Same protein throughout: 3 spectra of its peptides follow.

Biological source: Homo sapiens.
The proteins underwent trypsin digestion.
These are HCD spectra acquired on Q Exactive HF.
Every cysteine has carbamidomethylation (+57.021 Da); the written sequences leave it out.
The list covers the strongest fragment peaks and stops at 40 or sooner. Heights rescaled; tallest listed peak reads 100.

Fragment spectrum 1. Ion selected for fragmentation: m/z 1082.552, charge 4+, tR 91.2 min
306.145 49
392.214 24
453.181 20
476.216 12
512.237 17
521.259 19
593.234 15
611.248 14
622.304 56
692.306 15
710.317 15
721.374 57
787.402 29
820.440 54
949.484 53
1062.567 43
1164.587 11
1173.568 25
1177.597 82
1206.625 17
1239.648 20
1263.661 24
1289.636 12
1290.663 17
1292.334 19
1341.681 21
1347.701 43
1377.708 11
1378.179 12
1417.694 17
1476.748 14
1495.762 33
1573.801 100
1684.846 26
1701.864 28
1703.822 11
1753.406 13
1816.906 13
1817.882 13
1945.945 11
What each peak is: 392.214 is y4; 521.259 is y5 +E; 622.304 is y6 +T; 721.374 is y7 +V; 820.440 is y8 +V; 949.484 is y9 +E; 1062.567 is y10 +L; 1177.597 is y11 +D; 1290.663 is y12 +I; 1347.701 is y13 +G; 1476.748 is y14 +E; 1573.801 is y15 +P; 787.402 is y15(2+); 1701.864 is y16 +Q; 1816.906 is y17 +D; 1945.945 is y18 +E; 1495.762 is y27(2+); 1206.625 is y33(3+); 1239.648 is y34(3+) +V; 1292.334 is y36(3+) +SA; 306.145 is b3 +SFA; 453.181 is b4 +M(ox); 611.248 is b6 +SA; 710.317 is b7 +V; 1377.708 is b25(2+); 1341.681 is b37(3+); 1684.846 is y16-NH3; 476.216 is b5-CH4SO; 593.234 is b6-H2O; 692.306 is b7-H2O; 1417.694 is b14-NH3; 512.237 is int. PEGID
Proposed peptides:
  SFAM(ox)SAVITEGVKPTLSELEKFEDQPEGIDLEVVTESTGK | almost certain

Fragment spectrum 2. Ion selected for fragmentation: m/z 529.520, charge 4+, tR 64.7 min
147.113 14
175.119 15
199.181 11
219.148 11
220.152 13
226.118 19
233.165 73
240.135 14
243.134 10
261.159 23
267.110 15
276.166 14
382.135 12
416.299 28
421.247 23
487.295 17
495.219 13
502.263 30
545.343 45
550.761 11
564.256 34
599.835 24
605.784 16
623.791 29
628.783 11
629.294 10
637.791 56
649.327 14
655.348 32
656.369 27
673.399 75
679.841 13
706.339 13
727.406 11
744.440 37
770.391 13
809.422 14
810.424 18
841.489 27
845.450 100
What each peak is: 147.113 is y1 +K; 416.299 is y3 +LR; 545.343 is y4 +E; 673.399 is y5 +Q; 744.440 is y6 +A; 841.489 is y7 +P; 421.247 is y7(2+); 267.110 is b2 +HE; 382.135 is b3 +D; 495.219 is b4 +L; 564.256 is b9(2+); 637.791 is b10(2+) +F; 656.369 is y5-NH3; 727.406 is y6-NH3; 628.783 is b10-H2O(2+); 243.134 is int. LE
Proposed peptides:
  HEDLKDM(ox)LEFPAQELRK | almost certain

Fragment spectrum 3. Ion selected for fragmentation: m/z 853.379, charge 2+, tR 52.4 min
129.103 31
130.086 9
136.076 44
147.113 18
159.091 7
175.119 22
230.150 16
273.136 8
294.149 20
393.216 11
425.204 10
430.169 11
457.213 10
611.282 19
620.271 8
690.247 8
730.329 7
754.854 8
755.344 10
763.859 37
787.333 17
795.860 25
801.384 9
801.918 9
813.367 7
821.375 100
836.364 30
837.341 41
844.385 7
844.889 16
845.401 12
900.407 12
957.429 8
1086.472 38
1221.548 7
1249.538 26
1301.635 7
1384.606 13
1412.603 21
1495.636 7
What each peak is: 147.113 is y1 +K; 294.149 is y2 +M(ox); 457.213 is y3 +Y; 620.271 is y4 +Y; 795.860 is y12(2+); 900.407 is b7; 957.429 is b8 +G; 1086.472 is b9 +E; 1249.538 is b10 +Y; 1412.603 is b11 +Y; 129.103 is y1-H2O; 130.086 is y1-NH3; 230.150 is y2-CH4SO; 393.216 is y3-CH4SO; 763.859 is y12-CH4SO(2+); 1495.636 is b12-CH4SO; 1221.548 is a10; 1384.606 is a11; 821.375 is parent-CH4SO(2+); 136.076 is immonium Y
Proposed peptides:
  DQREEELGEYYM(ox)K | almost certain

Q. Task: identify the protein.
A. Transcription elongation factor SPT5 (SUPT5H, O00267).

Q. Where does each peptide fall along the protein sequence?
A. DQREEELGEYYMK (131-143), SFAMSAVITEGVKPTLSELEKFEDQPEGIDLEVVTESTGK (375-414), HEDLKDMLEFPAQELRK (454-470).

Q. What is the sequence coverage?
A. The sequence coverage is 70 of 1087 residues, equal to 6%.